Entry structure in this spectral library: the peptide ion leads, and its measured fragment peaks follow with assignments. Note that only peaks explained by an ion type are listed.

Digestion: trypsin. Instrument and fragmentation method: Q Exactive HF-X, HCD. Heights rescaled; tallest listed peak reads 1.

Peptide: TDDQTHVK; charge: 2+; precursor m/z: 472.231
- 101.073 : 0.10 "Q immonium"
- 110.073 : 0.17 "H immonium"
- 129.104 : 0.21 "y1-H2O+"
- 130.088 : 0.26 "y1-NH3+"
- 147.115 : 0.42 "y1+"
- 189.089 : 0.61 "a2+"
- 199.074 : 0.10 "b2-H2O+"
- 216.101 : 0.06 "internal DQ-CO"
- 217.085 : 0.72 "b2+"
- 231.064 : 0.05 "internal DD"
- 237.138 : 0.11 "internal HV"
- 239.117 : 0.10 "internal TH"
- 244.096 : 0.06 "internal DQ"
- 246.184 : 0.31 "y2+"
- 298.169 : 0.09 "y5-NH3++"
- 314.101 : 0.09 "b3-H2O+"
- 332.112 : 0.15 "b3+"
- 338.187 : 0.10 "internal THV"
- 364.195 : 0.16 "y6++"
- 383.245 : 0.29 "y3+"
- 412.704 : 0.05 "y7-H2O++"
- 421.709 : 0.22 "y7++"
- 463.228 : 0.19 "parent-H2O++"
- 482.205 : 0.18 "internal DQTH"
- 484.294 : 0.38 "y4+"
- 594.344 : 0.08 "y5-H2O+"
- 595.328 : 0.19 "y5-NH3+"
- 612.354 : 0.29 "y5+"
- 670.285 : 0.06 "a6+"
- 680.271 : 0.09 "b6-H2O+"
- 698.280 : 0.12 "b6+"
- 709.376 : 0.07 "y6-H2O+"
- 710.361 : 0.08 "y6-NH3+"
- 727.383 : 1.00 "y6+"
- 797.350 : 0.07 "b7+"
- 824.399 : 0.07 "y7-H2O+"
- 825.389 : 0.05 "y7-NH3+"
- 842.411 : 0.57 "y7+"
Certainty: 99%

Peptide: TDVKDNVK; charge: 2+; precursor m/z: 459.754
- 129.104 : 1.00 "y1-H2O+"
- 130.088 : 0.31 "y1-NH3+"
- 147.115 : 0.46 "y1+"
- 189.089 : 0.24 "a2+"
- 217.085 : 0.49 "b2+"
- 228.174 : 0.07 "y2-H2O+"
- 230.080 : 0.09 "internal DN"
- 244.132 : 0.10 "internal KD"
- 246.183 : 0.06 "y2+"
- 293.667 : 0.08 "y5-NH3++"
- 302.180 : 0.10 "y5++"
- 316.155 : 0.05 "b3+"
- 343.201 : 0.09 "y3-NH3+"
- 351.715 : 0.85 "y6++"
- 360.229 : 0.18 "y3+"
- 409.230 : 0.23 "y7++"
- 450.750 : 0.11 "parent-H2O++"
- 457.245 : 0.14 "y4-H2O+"
- 475.256 : 0.51 "y4+"
- 559.279 : 0.06 "b5+"
- 585.346 : 0.07 "y5-H2O+"
- 603.354 : 0.67 "y5+"
- 673.325 : 0.12 "b6+"
- 702.423 : 0.37 "y6+"
- 772.391 : 0.07 "b7+"
- 817.451 : 0.14 "y7+"
- 918.499 : 0.11 "parent+"
Certainty: 99%

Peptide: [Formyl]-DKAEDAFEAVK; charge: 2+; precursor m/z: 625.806
- 120.082 : 0.12 "F immonium"
- 129.104 : 1.00 "y1-H2O+"
- 130.088 : 0.23 "y1-NH3+"
- 147.115 : 0.52 "y1+"
- 244.133 : 0.11 "a2+"
- 246.184 : 0.18 "y2+"
- 254.117 : 0.69 "b2-H2O+"
- 272.127 : 0.12 "b2+"
- 315.171 : 0.17 "a3+"
- 317.222 : 0.22 "y3+"
- 325.154 : 0.41 "b3-H2O+"
- 343.165 : 0.30 "b3+"
- 446.268 : 0.12 "y4+"
- 472.209 : 0.15 "b4+"
- 554.295 : 0.09 "y10++"
- 587.235 : 0.13 "b5+"
- 593.338 : 0.13 "y5+"
- 616.802 : 0.17 "parent-H2O++"
- 664.375 : 0.22 "y6+"
- 779.398 : 0.33 "y7+"
- 908.448 : 0.51 "y8+"
- 979.484 : 0.47 "y9+"
Certainty: 85%